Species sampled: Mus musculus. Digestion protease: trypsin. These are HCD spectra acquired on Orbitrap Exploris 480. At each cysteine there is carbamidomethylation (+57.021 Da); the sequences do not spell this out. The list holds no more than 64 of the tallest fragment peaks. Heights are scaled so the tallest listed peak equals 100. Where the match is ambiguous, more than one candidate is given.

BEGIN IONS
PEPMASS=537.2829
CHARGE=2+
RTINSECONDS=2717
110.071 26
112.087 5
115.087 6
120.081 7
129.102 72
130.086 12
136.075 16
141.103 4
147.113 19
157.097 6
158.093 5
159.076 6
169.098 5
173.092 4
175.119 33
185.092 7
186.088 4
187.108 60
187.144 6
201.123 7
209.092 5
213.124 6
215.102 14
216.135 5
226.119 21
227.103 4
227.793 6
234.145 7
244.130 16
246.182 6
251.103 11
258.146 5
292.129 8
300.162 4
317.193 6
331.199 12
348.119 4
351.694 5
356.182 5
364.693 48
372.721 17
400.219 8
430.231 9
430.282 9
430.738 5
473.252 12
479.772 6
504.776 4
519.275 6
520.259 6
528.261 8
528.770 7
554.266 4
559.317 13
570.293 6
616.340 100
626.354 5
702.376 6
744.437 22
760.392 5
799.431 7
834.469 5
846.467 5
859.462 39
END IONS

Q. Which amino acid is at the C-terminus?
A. Arginine [R].

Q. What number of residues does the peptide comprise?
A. 10 residues long.

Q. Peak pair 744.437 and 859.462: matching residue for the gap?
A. The interval measures 115.025 and matches aspartate (D), residue mass 115.027.

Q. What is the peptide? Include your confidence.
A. DVDKGELAAR (prob. 99%)

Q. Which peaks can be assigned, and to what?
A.
* 112.087 = R-NH3 immonium
* 158.093 = y1-NH3
* 175.119 = y1
* 187.108 = a2
* 215.102 = b2
* 216.135 = int DK-CO
* 244.130 = int DK
* 300.162 = y3-NH3
* 317.193 = y3
* 372.721 = y7²⁺
* 400.219 = int VDKG
* 430.231 = y8²⁺
* 479.772 = y9²⁺
* 528.770 = prec-NH3²⁺
* 559.317 = y5
* 616.340 = y6
* 744.437 = y7
* 859.462 = y8

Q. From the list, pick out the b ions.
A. b2.

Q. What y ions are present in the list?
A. y1, y3, y5, y6, y7, y8 and y9.

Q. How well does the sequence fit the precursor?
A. Referenced to the computed m/z of 537.2829, the error is 0.0 ppm.

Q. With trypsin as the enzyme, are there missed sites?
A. 1, located after K4.